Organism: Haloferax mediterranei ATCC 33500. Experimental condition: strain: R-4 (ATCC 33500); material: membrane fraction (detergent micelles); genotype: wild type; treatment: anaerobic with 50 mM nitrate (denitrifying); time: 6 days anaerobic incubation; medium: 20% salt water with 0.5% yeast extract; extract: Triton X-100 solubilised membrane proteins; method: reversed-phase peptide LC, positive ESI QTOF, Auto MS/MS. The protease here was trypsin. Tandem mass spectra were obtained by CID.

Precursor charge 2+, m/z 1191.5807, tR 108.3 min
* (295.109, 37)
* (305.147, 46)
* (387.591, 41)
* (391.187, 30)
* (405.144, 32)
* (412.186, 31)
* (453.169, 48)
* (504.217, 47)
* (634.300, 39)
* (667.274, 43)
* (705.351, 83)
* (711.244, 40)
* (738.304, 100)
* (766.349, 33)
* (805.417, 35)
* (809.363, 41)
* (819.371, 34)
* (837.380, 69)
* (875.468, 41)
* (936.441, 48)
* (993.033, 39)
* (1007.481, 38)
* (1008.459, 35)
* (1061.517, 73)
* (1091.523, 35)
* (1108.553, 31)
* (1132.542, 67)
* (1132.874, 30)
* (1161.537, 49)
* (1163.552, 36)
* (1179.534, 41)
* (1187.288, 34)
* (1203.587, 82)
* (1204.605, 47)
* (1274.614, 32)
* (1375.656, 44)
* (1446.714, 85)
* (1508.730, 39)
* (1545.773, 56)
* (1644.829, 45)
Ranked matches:
#1 AVDSMYAVVATAAADAGLATAASER: 99%
Elemental formula: C100H164N28O37S
Calculated mass: 2381.1533 Da
Precursor mass error: -2.7 ppm
Share of listed intensity explained: 63%
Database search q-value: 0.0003
Protein: Cytochrome Fbr (hcpG, I3R3Y9)
Taxon: Haloferax mediterranei
Precursor neutral mass: 2381.147 Da
Order not shown by the fragments: A1-M5, D15-A16, G17-L18, T20-A22, S23-R25
Assigned peaks:
* (295.109, 37) = MY internal
* (305.147, 46) = n/a
* (387.591, 41) = n/a
* (391.187, 30) = y3
* (405.144, 32) = n/a
* (412.186, 31) = n/a
* (453.169, 48) = n/a
* (504.217, 47) = b5
* (634.300, 39) = y6
* (667.274, 43) = b6
* (705.351, 83) = y7
* (711.244, 40) = n/a
* (738.304, 100) = b7
* (766.349, 33) = n/a
* (805.417, 35) = n/a
* (809.363, 41) = n/a
* (819.371, 34) = b8-H2O
* (837.380, 69) = b8
* (875.468, 41) = y9
* (936.441, 48) = b9
* (993.033, 39) = n/a
* (1007.481, 38) = b10
* (1008.459, 35) = n/a
* (1061.517, 73) = y11
* (1091.523, 35) = n/a
* (1108.553, 31) = b11
* (1132.542, 67) = y12
* (1132.874, 30) = n/a
* (1161.537, 49) = b12-H2O
* (1163.552, 36) = n/a
* (1179.534, 41) = n/a
* (1187.288, 34) = n/a
* (1203.587, 82) = y13
* (1204.605, 47) = n/a
* (1274.614, 32) = y14
* (1375.656, 44) = y15
* (1446.714, 85) = y16
* (1508.730, 39) = n/a
* (1545.773, 56) = y17
* (1644.829, 45) = y18